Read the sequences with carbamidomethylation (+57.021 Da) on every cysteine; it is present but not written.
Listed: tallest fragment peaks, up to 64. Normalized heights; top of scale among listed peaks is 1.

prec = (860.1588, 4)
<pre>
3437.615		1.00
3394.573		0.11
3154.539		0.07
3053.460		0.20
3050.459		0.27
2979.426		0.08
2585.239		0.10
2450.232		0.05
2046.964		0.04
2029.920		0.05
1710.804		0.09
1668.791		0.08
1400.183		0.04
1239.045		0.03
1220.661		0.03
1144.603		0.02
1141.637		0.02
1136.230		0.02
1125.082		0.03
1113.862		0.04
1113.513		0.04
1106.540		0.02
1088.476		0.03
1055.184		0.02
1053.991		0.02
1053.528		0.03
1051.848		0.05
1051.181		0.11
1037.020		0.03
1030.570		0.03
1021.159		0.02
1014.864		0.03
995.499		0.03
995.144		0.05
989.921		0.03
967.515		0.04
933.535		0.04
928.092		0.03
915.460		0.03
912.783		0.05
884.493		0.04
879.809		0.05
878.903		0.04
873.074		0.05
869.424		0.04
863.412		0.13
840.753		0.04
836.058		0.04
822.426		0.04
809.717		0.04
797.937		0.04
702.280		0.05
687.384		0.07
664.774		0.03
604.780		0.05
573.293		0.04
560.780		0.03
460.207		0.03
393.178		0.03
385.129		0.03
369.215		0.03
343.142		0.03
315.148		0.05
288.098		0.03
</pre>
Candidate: none found
Measured neutral mass: 3436.606 Da

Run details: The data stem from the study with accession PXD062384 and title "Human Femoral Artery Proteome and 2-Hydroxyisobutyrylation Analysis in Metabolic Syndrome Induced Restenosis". The origin of the sample is Homo sapiens. Digested with trypsin. Mass spectrometer used: timsTOF Pro. These are deconvoluted peaks, so an ion of higher charge, the precursor included, can appear at its 1+ m/z.